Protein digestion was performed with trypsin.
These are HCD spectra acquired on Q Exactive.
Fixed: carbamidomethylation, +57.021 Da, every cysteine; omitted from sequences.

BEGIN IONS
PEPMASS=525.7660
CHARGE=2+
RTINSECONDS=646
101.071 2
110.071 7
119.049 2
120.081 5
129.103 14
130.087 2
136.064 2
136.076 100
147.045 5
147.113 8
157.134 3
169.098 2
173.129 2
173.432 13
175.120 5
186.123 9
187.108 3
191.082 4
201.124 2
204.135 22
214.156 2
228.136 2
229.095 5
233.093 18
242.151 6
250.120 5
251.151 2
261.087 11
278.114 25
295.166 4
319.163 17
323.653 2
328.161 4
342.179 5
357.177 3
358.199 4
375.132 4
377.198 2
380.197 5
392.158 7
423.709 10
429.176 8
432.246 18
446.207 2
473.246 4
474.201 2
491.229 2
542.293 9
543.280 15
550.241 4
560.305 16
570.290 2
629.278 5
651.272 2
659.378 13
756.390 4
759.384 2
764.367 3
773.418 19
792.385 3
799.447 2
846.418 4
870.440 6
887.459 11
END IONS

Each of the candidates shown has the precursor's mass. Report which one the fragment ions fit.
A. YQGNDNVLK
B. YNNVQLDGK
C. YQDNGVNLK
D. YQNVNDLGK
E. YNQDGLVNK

B, namely YNNVQLDGK. Series b and y, matched ions: 3 for A, 11 for B, 3 for C, 5 for D and 4 for E.

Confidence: almost certain
Peaks accounted for: immonium Q at 101.07; y1-H2O at 129.10; y1-NH3 at 130.09; immonium Y at 136.08; y1 at 147.11; y2-H2O at 186.12; y2-NH3 at 187.11; y2 at 204.14; internal-QL-CO at 214.16; internal-VQ at 228.14; internal-NN at 229.10; internal-QL at 242.15; a2 at 250.12; b2-NH3 at 261.09; b2 at 278.11; y3 at 319.16; internal-NNV at 328.16; internal-NVQ at 342.18; internal-QLD at 357.18; b3-NH3 at 375.13; b3 at 392.16; y4 at 432.25; b4-NH3 at 474.20; b4 at 491.23; y5-H2O at 542.29; y5-NH3 at 543.28; y5 at 560.31; y6 at 659.38; y7-NH3 at 756.39; y7 at 773.42; y8-NH3 at 870.44; y8 at 887.46